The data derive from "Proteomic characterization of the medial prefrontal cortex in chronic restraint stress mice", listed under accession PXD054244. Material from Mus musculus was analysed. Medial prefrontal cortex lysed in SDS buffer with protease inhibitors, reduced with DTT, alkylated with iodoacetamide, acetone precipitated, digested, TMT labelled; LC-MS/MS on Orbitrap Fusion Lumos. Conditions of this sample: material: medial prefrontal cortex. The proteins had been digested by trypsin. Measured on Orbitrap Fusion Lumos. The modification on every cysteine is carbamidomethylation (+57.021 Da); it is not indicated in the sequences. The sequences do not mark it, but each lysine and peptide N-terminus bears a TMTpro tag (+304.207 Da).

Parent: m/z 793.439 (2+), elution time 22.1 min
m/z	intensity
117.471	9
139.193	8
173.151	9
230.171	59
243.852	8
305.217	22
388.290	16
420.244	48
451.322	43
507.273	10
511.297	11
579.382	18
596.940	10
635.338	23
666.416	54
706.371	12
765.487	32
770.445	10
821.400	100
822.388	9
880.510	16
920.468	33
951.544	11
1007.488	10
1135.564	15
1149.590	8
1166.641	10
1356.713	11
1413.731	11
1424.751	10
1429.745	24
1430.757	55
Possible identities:
1) DSQADVSQK, probability 99%
Chemical formula: C54[13C]14H114N14[15N]4O24
Monoisotopic mass: 1584.8604 Da
Intensity explained: 63%
Backbone bonds with an ion: 8 of 8
Protein: Leucine zipper putative tumor suppressor 3 (Lzts3, A2AHG0)
Protein positions: 485-493
Residues whose order the peaks leave open: none
Assignments:
* 305.217 = intact tag
* 420.244 = b1
* 451.322 = y1
* 507.273 = b2
* 579.382 = y2
* 635.338 = b3
* 666.416 = y3
* 706.371 = b4
* 765.487 = y4
* 821.400 = b5
* 880.510 = y5
* 920.468 = b6
* 951.544 = y6
* 1007.488 = b7
* 1135.564 = b8
* 1166.641 = y8